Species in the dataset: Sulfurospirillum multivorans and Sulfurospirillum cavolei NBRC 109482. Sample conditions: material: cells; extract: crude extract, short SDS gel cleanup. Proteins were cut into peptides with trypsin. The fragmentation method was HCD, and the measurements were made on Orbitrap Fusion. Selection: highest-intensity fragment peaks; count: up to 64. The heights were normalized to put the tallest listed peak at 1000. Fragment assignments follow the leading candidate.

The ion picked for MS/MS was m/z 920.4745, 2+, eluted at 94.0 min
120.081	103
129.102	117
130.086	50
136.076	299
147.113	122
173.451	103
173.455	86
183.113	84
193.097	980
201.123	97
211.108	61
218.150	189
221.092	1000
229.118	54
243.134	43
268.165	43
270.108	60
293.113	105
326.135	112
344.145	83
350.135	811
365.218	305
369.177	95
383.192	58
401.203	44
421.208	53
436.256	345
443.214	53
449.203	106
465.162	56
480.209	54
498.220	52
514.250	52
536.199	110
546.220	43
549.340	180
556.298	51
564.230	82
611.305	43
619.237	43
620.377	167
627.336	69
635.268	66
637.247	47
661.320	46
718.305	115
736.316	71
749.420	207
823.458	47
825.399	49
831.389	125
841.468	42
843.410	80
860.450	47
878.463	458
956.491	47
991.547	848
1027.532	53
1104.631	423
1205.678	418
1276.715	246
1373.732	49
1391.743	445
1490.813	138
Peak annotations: 147.113 = y1 +K, 218.150 = y2 +A, 365.218 = y3 +F, 436.256 = y4 +A, 549.340 = y5 +L, 620.377 = y6 +A, 749.420 = y7 +E, 878.463 = y8 +E, 991.547 = y9 +L, 1104.631 = y10 +I, 1205.678 = y11 +T, 1276.715 = y12 +A, 1391.743 = y13 +D, 1490.813 = y14 +V, 221.092 = b2 +GY, 350.135 = b3 +E, 449.203 = b4 +V, 564.230 = b5 +D, 635.268 = b6 +A, 736.316 = b7 +T, 129.102 = y1-H2O, 130.086 = y1-NH3, 201.123 = y2-NH3, 860.450 = y8-H2O, 1373.732 = y13-H2O, 546.220 = b5-H2O, 718.305 = b7-H2O, 831.389 = b8-H2O, 193.097 = a2, 421.208 = a4, 211.108 = int EV-H2O, 229.118 = int EV, 243.134 = int LE, 293.113 = int YE, 326.135 = int EVD-H2O, 344.145 = int EVD, 401.203 = int DATI, 443.214 = int LEEA, 120.081 = imm. F, 136.076 = imm. Y
Hits:
#1 GYEVDATILEEALAFAK: 99%
Modifications: none; Chemical formula: C84H130N18O28; Monoisotopic mass: 1838.9302 Da; Precursor error: +2.3 ppm; Bonds covered: 15 of 16; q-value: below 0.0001; Protein match: Ornithine carbamoyltransferase (argF, A0AA86AKA3); Protein positions: 182-198; Observed mass: 1838.934 Da